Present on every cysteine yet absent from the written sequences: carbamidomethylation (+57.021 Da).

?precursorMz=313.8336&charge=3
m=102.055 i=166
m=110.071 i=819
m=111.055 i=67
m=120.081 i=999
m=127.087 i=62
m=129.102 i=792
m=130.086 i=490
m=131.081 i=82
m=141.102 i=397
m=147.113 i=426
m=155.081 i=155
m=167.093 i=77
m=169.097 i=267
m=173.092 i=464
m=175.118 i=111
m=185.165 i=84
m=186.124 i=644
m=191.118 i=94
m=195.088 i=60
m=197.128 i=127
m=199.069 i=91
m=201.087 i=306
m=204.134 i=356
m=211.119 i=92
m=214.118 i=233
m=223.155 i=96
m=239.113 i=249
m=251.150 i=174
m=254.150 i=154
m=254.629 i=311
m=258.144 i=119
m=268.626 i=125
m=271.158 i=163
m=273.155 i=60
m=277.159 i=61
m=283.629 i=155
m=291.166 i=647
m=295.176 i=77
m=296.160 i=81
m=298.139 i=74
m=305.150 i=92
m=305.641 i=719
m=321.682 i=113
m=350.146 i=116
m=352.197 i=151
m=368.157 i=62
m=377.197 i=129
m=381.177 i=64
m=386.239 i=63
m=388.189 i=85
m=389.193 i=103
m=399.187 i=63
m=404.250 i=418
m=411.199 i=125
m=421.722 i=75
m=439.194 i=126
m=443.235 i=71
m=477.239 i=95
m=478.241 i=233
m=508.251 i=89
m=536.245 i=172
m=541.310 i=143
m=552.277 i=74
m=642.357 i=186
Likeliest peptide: PAETHLSGK (confidence 99%)
Molecular formula: C40H66N12O14
Calculated mass: 938.4821 Da
Error: -3.4 ppm
Intensity explained: 56%
Organism: Homo sapiens
Order not fixed by the main ion series: none
Peak assignments: {"immonium H": 110.071, "y1-H2O": 129.102, "y3": 291.166, "y2-H2O": 186.124, "y1-NH3": 130.086, "y1": 147.113, "y4": 404.250, "a2": 141.102, "y2": 204.134, "b2": 169.097, "y6": 642.357, "b5": 536.245, "immonium E": 102.055, "y5²⁺": 271.158, "int. THL": 352.197, "y5": 541.310, "y7-H2O²⁺": 377.197, "int. AETH": 439.194, "b5²⁺": 268.626, "int. LSG": 258.144, "int. ETH-H2O": 350.146, "y6²⁺": 321.682, "a5": 508.251, "b8-H2O²⁺": 388.189, "y8²⁺": 421.722, "b3": 298.139, "b4-H2O": 381.177, "b4": 399.187, "y4-H2O": 386.239, "int. ETH": 368.157, "y3-H2O": 273.155}

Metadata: The sample originates from Homo sapiens. The sample: material: saliva; clinical group: healthy; fraction: 6. The protease here was trypsin. Fragmentation by HCD.